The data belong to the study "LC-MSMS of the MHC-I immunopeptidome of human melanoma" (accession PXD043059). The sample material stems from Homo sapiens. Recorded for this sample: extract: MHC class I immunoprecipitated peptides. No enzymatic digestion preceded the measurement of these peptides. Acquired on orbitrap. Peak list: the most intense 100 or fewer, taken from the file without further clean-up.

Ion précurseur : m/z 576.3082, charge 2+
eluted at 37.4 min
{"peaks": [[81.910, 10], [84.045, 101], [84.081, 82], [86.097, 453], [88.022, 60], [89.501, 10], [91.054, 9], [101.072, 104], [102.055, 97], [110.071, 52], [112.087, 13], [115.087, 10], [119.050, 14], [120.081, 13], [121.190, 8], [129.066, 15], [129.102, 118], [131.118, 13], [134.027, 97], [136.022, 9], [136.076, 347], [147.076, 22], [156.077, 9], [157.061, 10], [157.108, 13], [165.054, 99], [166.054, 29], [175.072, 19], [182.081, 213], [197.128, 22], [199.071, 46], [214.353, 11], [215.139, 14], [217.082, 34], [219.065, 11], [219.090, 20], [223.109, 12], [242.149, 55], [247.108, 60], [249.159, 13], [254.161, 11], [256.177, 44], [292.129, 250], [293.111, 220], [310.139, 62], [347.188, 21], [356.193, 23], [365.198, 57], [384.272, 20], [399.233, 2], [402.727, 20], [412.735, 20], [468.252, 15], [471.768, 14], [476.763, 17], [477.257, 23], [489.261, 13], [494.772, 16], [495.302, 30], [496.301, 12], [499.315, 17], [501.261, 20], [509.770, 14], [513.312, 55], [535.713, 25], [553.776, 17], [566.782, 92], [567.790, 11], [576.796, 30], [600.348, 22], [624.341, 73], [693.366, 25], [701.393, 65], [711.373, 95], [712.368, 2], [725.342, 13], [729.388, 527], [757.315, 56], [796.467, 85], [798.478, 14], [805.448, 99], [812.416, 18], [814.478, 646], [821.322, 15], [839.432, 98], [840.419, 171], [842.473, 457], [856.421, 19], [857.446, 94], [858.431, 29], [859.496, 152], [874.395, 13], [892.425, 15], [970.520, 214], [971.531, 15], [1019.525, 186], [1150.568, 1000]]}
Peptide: RVKESEIQY, probability 99%
Modifications: none | Formula: C50H82N14O17 | Cleavages seen: 7 of 8 | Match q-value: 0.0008 | Organism: Homo sapiens | Precursor neutral mass: 1150.602 Da
Ion assignments: 814.478 a7 | 729.388 b6 | 842.473 b7 | 86.097 imm. L/I | 136.076 imm. Y | 292.129 y2-H2O | 293.111 y2-NH3 | 182.081 y1 | 101.072 imm. Q | 84.045 imm. E-H2O | 102.055 imm. E | 711.373 b6-H2O | 84.081 imm. K-NH3 | 701.393 a6 | 310.139 y2 | 365.198 b6^2+ | 513.312 b4 | 256.177 b2 | 495.302 b4-H2O | 356.193 b6-H2O^2+ | 477.257 b8-NH3^2+ | 600.348 b5 | 384.272 b3 | 412.735 b7-H2O^2+ | 476.763 b8-H2O^2+ | 112.087 imm. R-NH3 | 496.301 b4-H2O iso1